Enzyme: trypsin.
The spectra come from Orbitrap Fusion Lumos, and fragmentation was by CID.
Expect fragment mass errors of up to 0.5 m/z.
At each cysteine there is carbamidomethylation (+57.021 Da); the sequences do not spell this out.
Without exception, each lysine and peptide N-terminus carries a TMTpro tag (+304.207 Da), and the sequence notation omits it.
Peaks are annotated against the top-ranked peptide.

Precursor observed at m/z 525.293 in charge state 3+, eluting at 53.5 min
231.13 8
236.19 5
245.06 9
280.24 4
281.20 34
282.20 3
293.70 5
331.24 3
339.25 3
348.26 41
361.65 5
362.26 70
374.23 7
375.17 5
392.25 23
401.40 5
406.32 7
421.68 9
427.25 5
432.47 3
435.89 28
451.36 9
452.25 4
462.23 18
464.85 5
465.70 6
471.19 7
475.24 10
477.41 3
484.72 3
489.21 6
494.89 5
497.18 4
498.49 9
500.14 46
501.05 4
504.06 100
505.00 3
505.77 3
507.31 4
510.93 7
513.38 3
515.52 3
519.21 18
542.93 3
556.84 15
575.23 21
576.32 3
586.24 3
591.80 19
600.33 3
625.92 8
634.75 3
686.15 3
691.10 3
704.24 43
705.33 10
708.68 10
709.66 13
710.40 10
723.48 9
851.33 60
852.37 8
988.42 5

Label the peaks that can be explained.
245.06  b(2)^2+
362.26  b(4)^2+
392.25  b(1)
435.89  b(5)^2+
462.23  y(4)
471.19  b(2)-H2O
489.21  b(2)
494.89  y(8)^2+
500.14  b(6)^2+
519.21  p-H2O^3+
556.84  b(7)^2+
575.23  y(5)
576.32  y(5) M+1
586.24  b(3)
591.80  y(10)^2+
600.33  b(8)^2+
704.24  y(6)
723.48  b(4)
851.33  y(7)
988.42  y(8)

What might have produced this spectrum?
SPPHFELSSLR
Conf.: firm, 99%